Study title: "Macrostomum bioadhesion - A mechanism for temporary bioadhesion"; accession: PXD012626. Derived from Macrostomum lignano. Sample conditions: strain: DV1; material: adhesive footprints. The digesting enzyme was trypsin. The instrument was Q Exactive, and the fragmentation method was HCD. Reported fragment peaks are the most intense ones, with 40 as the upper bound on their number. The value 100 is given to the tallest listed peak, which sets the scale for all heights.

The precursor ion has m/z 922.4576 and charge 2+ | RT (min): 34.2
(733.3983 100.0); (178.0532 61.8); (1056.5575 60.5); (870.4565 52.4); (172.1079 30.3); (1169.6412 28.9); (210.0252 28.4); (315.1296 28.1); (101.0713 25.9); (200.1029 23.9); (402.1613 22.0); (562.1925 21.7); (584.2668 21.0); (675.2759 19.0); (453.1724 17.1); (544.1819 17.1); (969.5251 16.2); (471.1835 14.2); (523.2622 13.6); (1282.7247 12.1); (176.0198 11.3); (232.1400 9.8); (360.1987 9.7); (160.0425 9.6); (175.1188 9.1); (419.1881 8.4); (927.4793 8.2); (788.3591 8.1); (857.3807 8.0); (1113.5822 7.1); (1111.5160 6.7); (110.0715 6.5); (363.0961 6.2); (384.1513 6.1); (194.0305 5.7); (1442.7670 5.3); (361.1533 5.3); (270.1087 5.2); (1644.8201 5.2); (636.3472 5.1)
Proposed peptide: [Carbamidomethyl]-AADSC[Carbamidomethyl]LISVHPLYQGR
Estimated confidence: 75%
Also possible: none close
Fragment ions:
  175.12 y1
  232.14 y2
  360.20 y3
  523.26 y4
  636.35 y5
  733.40 y6
  870.46 y7
  969.53 y8
  1056.56 y9
  1169.64 y10
  1282.72 y11
  1442.77 y12
  1644.82 y14
  200.10 b2
  315.13 b3
  402.16 b4
  562.19 b5
  675.28 b6
  788.36 b7
  1111.52 b10
  384.15 b4-H2O
  544.18 b5-H2O
  857.38 b8-H2O
  101.07 a1
  172.11 a2
  361.15 int(SC[Carbamidomethyl]L)
  363.10 int(DSC[Carbamidomethyl])
  110.07 imm(H)